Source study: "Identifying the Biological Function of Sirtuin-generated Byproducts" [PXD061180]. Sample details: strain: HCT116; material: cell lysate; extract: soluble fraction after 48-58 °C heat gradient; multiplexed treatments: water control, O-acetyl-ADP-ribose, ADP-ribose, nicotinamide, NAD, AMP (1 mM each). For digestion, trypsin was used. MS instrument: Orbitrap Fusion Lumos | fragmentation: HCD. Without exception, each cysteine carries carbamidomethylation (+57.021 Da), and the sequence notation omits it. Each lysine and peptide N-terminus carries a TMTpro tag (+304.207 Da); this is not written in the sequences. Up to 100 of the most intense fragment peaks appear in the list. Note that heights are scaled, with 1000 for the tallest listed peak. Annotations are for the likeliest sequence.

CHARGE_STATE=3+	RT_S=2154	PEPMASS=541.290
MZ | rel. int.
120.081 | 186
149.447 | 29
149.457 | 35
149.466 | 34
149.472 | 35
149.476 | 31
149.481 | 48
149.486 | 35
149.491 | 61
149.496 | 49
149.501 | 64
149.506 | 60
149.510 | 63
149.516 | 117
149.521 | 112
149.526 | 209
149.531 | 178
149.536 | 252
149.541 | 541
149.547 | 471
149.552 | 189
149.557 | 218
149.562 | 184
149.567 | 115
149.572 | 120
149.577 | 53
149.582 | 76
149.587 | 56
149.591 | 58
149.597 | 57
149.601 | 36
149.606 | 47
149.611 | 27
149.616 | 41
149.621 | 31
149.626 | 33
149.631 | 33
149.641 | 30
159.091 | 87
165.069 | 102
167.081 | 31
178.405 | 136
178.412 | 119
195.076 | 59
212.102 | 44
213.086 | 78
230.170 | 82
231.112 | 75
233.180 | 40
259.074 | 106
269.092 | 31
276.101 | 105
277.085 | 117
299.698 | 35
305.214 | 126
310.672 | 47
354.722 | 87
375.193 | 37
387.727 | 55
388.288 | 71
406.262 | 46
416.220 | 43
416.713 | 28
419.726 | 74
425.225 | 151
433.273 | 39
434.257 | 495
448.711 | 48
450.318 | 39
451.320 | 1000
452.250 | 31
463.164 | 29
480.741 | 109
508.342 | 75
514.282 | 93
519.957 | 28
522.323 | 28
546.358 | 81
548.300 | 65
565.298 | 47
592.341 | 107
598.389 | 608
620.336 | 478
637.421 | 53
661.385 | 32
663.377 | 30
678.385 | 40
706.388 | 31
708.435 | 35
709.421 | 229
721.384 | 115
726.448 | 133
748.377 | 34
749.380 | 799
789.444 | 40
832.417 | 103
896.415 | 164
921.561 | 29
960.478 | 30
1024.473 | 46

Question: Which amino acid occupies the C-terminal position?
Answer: That is lysine (K).

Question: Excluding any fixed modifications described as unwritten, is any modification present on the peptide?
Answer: Yes, it bears oxidation on M4.

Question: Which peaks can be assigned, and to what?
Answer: 451.320 y1, 749.380 b3, 598.389 y2, 434.257 b1, 620.336 b2, 709.421 y3-NH3, 120.081 F immonium, 896.415 b4, 726.448 y3, 305.214 tag ion, 721.384 a3, 592.341 a2, 832.417 b4-CH4SO, 159.091 W immonium, 1024.473 b5, 406.262 a1, 708.435 y3-H2O, 299.698 y2++, 960.478 b5-CH4SO, 463.164 internal-WEM(+15.99), 519.957 precursor-CH4SO+++

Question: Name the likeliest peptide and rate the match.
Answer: EWEM(+15.99)QFK (high)

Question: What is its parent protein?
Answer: Membrane-associated progesterone receptor component 2 (PGRMC2, O15173), residues 185 to 191.